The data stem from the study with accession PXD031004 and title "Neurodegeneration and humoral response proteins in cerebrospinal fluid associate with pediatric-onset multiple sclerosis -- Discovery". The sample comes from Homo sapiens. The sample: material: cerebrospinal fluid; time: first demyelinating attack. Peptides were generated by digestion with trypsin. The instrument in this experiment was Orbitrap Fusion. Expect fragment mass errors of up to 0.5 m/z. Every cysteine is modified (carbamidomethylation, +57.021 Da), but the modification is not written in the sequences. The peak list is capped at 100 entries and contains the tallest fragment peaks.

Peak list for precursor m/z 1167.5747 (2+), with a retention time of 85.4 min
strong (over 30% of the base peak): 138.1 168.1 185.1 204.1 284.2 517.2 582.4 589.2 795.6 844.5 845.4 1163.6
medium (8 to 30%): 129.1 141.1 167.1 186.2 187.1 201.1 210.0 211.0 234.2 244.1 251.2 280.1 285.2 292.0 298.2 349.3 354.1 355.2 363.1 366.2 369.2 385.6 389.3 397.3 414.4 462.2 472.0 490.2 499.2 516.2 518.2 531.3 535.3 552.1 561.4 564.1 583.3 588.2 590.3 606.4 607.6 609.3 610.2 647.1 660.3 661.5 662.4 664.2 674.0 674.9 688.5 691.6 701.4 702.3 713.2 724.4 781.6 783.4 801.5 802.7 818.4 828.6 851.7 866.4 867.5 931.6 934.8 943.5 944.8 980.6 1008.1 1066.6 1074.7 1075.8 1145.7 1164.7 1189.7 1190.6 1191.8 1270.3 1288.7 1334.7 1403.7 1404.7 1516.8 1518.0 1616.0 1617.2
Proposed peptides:
1. EGANYALVIDVDMVPSEGLWR - high
Formula: C104H160N26O33S; Share of listed intensity explained: 31%; Order not shown by the fragments: E1-Y5, P15-S16, G18-R21
Labelled peaks:
m/z 354.1: b(4)-H2O
m/z 355.2: b(4)-NH3
m/z 517.2: b(5)-H2O
m/z 531.3: y(4)
m/z 535.3: b(5)
m/z 588.2: b(6)-H2O
m/z 589.2: b(6)-NH3
m/z 606.4: b(6)
m/z 660.3: y(5)
m/z 701.4: b(7)-H2O
m/z 702.3: b(7)-NH3 or y(12)^2
m/z 801.5: b(8)-NH3
m/z 802.7: b(8)-NH3 13C
m/z 818.4: b(8)
m/z 844.5: y(7)
m/z 845.4: y(7) 13C
m/z 931.6: b(9)
m/z 943.5: y(8)
m/z 1074.7: y(9)
m/z 1075.8: y(9) 13C
m/z 1145.7: b(11)
m/z 1189.7: y(10)
m/z 1288.7: y(11)
m/z 1403.7: y(12)
m/z 1404.7: y(12) 13C
m/z 1516.8: y(13)
m/z 1616.0: y(14)